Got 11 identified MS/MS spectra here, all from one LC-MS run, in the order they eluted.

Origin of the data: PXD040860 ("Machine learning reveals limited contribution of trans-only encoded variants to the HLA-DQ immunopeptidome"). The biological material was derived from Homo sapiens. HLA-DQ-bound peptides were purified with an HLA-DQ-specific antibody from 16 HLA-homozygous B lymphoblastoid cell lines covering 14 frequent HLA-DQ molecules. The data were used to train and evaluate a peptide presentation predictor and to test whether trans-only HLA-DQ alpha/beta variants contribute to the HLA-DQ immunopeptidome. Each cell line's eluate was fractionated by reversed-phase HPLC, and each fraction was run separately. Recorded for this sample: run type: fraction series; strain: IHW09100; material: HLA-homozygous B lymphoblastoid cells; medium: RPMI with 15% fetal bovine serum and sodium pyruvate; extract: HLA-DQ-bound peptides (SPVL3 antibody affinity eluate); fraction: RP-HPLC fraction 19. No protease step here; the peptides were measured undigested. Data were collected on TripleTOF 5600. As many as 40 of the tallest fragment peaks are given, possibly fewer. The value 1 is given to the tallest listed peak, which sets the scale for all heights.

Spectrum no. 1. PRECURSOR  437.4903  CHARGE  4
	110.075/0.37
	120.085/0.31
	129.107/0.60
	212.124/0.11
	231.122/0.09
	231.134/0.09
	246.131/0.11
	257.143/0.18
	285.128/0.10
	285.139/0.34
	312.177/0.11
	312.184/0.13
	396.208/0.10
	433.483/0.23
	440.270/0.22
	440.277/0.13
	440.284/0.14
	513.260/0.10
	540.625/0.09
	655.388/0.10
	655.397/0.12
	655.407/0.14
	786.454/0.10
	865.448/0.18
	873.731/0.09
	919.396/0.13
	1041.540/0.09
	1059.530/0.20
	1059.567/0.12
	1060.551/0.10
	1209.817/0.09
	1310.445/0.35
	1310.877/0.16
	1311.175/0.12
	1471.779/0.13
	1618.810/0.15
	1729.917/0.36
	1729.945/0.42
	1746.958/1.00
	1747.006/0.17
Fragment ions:
ion	m/z
y3 +HRK	440.27
y5 +SK	655.40
y6 +M	786.45
y8 +SW	1059.57
y11 +HFK	1471.78
y12 +F	1618.81
y3-NH3++	212.12
y8-H2O	1041.54
b3-NH3	396.21
precursor	1746.96
Rank 1: KFHFKSWMSKHRK (0.90)
Calculated monoisotopic mass: 1745.9300 Da; Source protein: Pro-cathepsin H (CTSH, P09668); Measured neutral mass: 1745.932 Da; Stretches of unproven order: H3-K5, S6-W7, S9-K10, H11-K13

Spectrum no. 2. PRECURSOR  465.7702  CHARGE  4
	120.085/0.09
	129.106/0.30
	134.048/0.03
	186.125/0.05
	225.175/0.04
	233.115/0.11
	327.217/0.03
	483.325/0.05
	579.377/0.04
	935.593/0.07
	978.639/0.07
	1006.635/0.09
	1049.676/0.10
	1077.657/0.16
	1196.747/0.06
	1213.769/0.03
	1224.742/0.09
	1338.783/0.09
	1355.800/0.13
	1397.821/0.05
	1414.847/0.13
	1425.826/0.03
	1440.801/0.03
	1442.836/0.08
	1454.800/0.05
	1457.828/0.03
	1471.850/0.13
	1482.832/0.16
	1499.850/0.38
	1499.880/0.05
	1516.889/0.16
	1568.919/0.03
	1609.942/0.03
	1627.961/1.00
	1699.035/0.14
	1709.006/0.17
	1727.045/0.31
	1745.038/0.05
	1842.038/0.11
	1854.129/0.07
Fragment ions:
ion	m/z
y1 +D	134.05
y2 +V	233.12
b3 +RIG	327.22
b4 +R	483.33
b12	1355.80
b13 +S	1442.84
b14 +G	1499.85
b15 +K	1627.96
b16 +V	1727.05
y14-NH3	1516.89
b5-NH3	579.38
b8-NH3	935.59
b9-NH3	1006.64
b10-NH3	1077.66
b11-NH3	1224.74
b12-NH3	1338.78
b13-NH3	1425.83
b14-NH3	1482.83
b15-H2O	1609.94
b16-H2O	1709.01
a13	1414.85
a16	1699.04
internal GK	186.13
Rank 1: RIGRLVTRAAFNSGKVD (0.90)
Calculated monoisotopic mass: 1859.0490 Da; Source protein: Glyceraldehyde-3-phosphate dehydrogenase (GAPDH, P04406); Measured neutral mass: 1859.052 Da; Stretches of unproven order: R1-G3, L5-N12

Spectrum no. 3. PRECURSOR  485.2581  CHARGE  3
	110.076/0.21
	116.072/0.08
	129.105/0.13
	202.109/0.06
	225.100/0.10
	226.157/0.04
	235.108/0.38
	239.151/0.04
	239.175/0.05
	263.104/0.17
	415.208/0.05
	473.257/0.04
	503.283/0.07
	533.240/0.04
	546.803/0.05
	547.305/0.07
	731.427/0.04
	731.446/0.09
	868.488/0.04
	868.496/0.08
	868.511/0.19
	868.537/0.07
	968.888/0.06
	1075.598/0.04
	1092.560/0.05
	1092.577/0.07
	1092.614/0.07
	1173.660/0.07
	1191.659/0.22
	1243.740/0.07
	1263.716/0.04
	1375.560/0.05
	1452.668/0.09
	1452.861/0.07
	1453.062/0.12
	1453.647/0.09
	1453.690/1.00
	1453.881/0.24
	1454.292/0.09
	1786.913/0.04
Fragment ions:
ion	m/z
y6	731.45
y7 +H	868.50
y8++ +H	503.28
y9 +S	1092.58
y9++	546.80
y10 +V	1191.66
b2 +DF	263.10
y9-NH3	1075.60
y10-H2O	1173.66
a2	235.11
Rank 1: DFVSHHVRTKLD (0.90)
Calculated monoisotopic mass: 1452.7474 Da; Source protein: Nucleobindin-1 (NUCB1, Q02818); Measured neutral mass: 1452.752 Da; Stretches of unproven order: D1-F2, V7-D12

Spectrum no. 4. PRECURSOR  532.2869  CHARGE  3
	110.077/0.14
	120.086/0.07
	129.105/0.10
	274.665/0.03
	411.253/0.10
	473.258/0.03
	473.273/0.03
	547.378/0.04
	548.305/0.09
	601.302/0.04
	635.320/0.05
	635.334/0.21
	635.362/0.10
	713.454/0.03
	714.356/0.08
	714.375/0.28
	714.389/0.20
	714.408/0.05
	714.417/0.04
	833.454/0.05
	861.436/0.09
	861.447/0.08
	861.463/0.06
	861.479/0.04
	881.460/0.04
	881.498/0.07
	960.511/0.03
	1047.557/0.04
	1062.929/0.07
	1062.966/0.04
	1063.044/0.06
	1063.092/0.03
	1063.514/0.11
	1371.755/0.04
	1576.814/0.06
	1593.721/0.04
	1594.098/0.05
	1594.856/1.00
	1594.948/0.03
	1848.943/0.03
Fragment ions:
ion	m/z
y3 +HVR	411.25
y4 +H	548.31
y4++	274.67
y5 +S	635.33
y7 +FV	881.46
b6	714.38
b7 +F	861.45
b8 +V	960.51
b9 +S	1047.56
a7	833.45
precursor	1594.86
Rank 1: LSRELDFVSHHVR (0.90)
Calculated monoisotopic mass: 1593.8376 Da; Source protein: Nucleobindin-1 (NUCB1, Q02818); Measured neutral mass: 1593.839 Da; Stretches of unproven order: L1-D6, H11-R13

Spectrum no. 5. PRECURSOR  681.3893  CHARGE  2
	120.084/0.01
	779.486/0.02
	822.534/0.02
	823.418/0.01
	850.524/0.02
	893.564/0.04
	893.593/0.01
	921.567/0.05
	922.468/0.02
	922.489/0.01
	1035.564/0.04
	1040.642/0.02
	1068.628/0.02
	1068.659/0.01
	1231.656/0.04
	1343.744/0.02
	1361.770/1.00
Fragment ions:
ion	m/z
y8	823.42
y9 +V	922.47
y10 +L	1035.56
y12-NH3	1231.66
b7-NH3	779.49
b8-NH3	850.52
b9-NH3	921.57
b10-NH3	1068.63
precursor	1361.77
Rank 1: IGRLVTRAAFNSG (0.90)
Calculated monoisotopic mass: 1360.7575 Da; Source protein: Glyceraldehyde-3-phosphate dehydrogenase (GAPDH, P04406); Measured neutral mass: 1360.764 Da; Stretches of unproven order: I1-R3, T6-G13

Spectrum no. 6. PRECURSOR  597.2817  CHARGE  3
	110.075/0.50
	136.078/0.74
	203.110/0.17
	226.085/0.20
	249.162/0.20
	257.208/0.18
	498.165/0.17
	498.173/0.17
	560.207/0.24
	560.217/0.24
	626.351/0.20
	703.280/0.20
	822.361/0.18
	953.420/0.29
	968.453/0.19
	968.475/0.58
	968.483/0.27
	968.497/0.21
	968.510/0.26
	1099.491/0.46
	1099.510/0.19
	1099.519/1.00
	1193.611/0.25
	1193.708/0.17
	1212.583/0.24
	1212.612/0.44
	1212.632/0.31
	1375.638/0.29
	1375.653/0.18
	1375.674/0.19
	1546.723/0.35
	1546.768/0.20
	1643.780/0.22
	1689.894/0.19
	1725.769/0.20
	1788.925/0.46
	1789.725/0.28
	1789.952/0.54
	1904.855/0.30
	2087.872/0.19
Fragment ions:
ion	m/z
y9	968.48
y10 +M	1099.52
y11 +I	1212.61
y12 +Y	1375.67
y14 +GN	1546.72
b7	822.36
b10 +YAR	1212.58
y15-NH3	1643.78
b2-H2O	226.09
b5-H2O	560.21
imm Y	136.08
Rank 1: ENGNYIMYARATSGDK (0.90)
Calculated monoisotopic mass: 1788.8101 Da; Source protein: Disintegrin and metalloproteinase domain-containing protein 10 (ADAM10, O14672); Measured neutral mass: 1788.823 Da; Stretches of unproven order: E1-N2, G3-N4, Y8-R10, A11-K16

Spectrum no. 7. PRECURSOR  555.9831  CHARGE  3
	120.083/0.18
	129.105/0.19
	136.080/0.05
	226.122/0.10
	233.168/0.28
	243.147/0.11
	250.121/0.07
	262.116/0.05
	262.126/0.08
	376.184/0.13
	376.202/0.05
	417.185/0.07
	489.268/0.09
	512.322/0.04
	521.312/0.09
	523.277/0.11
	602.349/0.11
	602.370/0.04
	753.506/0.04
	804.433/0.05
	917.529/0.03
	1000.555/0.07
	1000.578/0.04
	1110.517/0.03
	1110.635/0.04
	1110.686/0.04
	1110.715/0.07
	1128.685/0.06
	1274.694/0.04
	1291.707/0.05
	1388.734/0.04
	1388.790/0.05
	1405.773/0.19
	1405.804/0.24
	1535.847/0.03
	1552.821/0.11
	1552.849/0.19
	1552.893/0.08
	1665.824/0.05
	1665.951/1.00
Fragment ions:
ion	m/z
y3 +NKD	376.18
y4 +I	489.27
y5 +L	602.35
y9	1000.58
y10 +K	1128.69
y12 +NY	1405.77
y13 +F	1552.85
y10-H2O	1110.69
y11-NH3	1274.69
y12-NH3	1388.73
y13-NH3	1535.85
b2-H2O	243.15
a2	233.17
precursor	1665.95
imm F	120.08
Rank 1: IFNYKGKNVLINKD (0.99)
Calculated monoisotopic mass: 1664.9250 Da; Source protein: Calreticulin (CALR, P27797); Measured neutral mass: 1664.927 Da; Stretches of unproven order: N3-Y4, G6-V9, N12-D14

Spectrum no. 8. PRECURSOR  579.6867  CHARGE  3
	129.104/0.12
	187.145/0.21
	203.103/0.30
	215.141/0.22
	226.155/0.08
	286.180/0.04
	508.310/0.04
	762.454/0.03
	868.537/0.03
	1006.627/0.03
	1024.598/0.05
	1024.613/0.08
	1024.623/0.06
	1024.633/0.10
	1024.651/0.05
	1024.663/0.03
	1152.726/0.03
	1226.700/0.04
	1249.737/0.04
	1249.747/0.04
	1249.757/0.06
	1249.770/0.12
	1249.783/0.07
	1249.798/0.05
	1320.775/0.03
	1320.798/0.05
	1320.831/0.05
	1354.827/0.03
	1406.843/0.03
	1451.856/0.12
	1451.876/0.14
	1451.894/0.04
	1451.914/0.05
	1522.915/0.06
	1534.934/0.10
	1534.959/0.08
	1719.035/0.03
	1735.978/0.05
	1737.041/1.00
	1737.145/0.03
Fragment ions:
ion	m/z
y2 +PS	203.10
y12	1226.70
y13 +K	1354.83
y14 +P	1451.88
y15 +A	1522.92
y15+++	508.31
b2 +TL	215.14
b3 +A	286.18
b14	1406.84
b15 +K	1534.93
a2	187.15
precursor	1737.04
Rank 1: TLAPKGVNVRIAVSKPS (0.90)
Calculated monoisotopic mass: 1736.0309 Da; Source protein: 5'-3' exonuclease PLD3 (PLD3, Q8IV08); Measured neutral mass: 1736.038 Da; Stretches of unproven order: T1-L2, G6-S14, P16-S17

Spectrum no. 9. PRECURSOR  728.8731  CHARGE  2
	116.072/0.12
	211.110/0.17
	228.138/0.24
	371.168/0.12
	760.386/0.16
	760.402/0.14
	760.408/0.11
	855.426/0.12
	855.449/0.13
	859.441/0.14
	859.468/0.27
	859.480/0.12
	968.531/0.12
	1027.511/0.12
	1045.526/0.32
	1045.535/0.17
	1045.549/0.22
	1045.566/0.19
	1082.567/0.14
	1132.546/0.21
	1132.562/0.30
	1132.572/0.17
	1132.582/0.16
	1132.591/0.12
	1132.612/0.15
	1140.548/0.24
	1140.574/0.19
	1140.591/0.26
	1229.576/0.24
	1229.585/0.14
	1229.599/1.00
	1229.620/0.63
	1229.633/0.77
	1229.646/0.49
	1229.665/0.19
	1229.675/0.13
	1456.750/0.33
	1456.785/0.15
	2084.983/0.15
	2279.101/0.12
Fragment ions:
ion	m/z
y7	760.40
y8 +V	859.47
y10 +GE	1045.53
y11 +S	1132.56
y12 +P	1229.62
b2 +LN	228.14
b10	1082.57
y10-H2O	1027.51
b2-NH3	211.11
precursor	1456.75
Rank 1: LNPSGEVTRQIGDA (0.90)
Calculated monoisotopic mass: 1455.7318 Da; Source protein: CD166 antigen (ALCAM, Q13740); Measured neutral mass: 1455.732 Da; Stretches of unproven order: L1-N2, G5-E6, T8-Q10, I11-A14

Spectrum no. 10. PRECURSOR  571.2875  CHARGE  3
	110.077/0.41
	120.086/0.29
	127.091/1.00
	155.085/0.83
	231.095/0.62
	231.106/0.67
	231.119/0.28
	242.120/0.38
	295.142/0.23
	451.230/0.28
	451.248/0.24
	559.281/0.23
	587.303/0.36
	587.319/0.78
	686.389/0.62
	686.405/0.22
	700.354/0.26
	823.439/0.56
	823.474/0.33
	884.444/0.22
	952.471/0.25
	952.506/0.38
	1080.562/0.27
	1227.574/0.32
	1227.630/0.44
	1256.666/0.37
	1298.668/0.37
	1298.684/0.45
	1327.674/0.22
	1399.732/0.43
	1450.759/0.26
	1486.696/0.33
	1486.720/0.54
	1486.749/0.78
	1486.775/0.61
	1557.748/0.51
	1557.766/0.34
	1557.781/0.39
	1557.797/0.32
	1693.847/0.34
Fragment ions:
ion	m/z
y2 +PD	231.10
y5 +SRI	587.32
y6 +V	686.39
y7 +H	823.44
y8 +E	952.47
y9 +Q	1080.56
y10 +F	1227.63
y11 +A	1298.67
y12 +T	1399.73
y12++	700.35
y13 +S	1486.72
y14 +A	1557.77
b2 +GP	155.09
b4-H2O	295.14
a2	127.09
Rank 1: GPASTAFQEHVSRIPD (0.99)
Calculated monoisotopic mass: 1710.8325 Da; Source protein: Lanosterol synthase (LSS, P48449); Measured neutral mass: 1710.841 Da; Stretches of unproven order: G1-P2, S12-I14, P15-D16

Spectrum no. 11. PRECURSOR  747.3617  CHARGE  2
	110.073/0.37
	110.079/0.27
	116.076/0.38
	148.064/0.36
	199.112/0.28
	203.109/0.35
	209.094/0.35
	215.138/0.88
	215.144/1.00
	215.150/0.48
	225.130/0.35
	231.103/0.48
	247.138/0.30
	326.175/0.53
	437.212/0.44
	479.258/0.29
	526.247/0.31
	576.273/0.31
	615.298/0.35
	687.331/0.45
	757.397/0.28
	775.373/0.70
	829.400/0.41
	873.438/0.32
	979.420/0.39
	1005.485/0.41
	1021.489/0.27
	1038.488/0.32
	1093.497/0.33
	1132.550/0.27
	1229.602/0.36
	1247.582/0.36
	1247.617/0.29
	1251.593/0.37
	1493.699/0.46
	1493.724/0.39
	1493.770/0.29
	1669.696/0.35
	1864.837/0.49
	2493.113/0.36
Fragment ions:
ion	m/z
y1 +E	148.06
y2 +V	247.14
y9	1021.49
y11 +TE	1251.59
b10	1132.55
b11 +D	1247.58
b2-H2O	225.13
b3-H2O	326.18
b5-H2O	526.25
b11-H2O	1229.60
b11-H2O++	615.30
a2	215.14
precursor	1493.72
Rank 1: ELTEAQKGFQDVE (0.90)
Calculated monoisotopic mass: 1492.7046 Da; Source protein: Bone marrow stromal antigen 2 (BST2, Q10589); Measured neutral mass: 1492.709 Da; Stretches of unproven order: E1-L2, T3-E4, A5-Q10